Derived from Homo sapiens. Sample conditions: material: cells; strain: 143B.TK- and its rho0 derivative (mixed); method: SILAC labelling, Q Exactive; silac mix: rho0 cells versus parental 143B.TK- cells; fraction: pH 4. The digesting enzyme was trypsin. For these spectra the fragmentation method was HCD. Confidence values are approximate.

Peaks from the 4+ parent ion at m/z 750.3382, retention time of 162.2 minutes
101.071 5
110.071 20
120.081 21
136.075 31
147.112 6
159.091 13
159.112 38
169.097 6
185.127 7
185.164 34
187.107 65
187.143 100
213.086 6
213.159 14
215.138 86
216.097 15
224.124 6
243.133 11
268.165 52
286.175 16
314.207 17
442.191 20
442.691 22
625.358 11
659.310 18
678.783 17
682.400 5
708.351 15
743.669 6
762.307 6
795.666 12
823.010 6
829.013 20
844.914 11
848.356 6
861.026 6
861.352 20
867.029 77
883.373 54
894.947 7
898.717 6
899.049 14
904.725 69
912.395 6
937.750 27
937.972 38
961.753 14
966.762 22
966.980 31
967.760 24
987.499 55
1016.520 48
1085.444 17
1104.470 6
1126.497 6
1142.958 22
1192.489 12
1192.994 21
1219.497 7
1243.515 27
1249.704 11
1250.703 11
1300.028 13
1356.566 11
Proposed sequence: VSVINTVDTSHEDMIHDAQMDYYGTR with an M+1 precursor
Match probability: 0.90
Also possible: none found
Elemental formula: C126H193N35O46S2
Theoretical neutral mass: 2996.3280 Da
Backbone bonds with an ion: 13 of 25
From protein: Protein SEC13 homolog (SEC13, P55735)
Location: 2-27
Protein's organism: Homo sapiens
Observed mass: 2997.324 Da (M+1 peak)
Order not fixed by the main ion series: T9-S10, H11-I15, A18-D21, Y22-R26
Peak annotations: 101.071 Q immonium; 110.071 H immonium; 136.075 Y immonium; 159.112 a2; 169.097 b2-H2O; 185.164 int. VI-CO; 187.107 b2; 213.159 int. VI; 216.097 int. NT; 268.165 b3-H2O; 286.175 b3; 659.310 y5; 678.783 y11++; 762.307 y19+++; 829.013 y21+++; 867.029 y22+++; 904.725 y23+++; 937.750 y24+++; 966.762 y25+++; 1016.520 b10; 1085.444 y18++; 1104.470 y9; 1142.958 y19++; 1192.489 y20++; 1192.994 y20++ 13C; 1219.497 y10; 1300.028 y22++; 1356.566 y11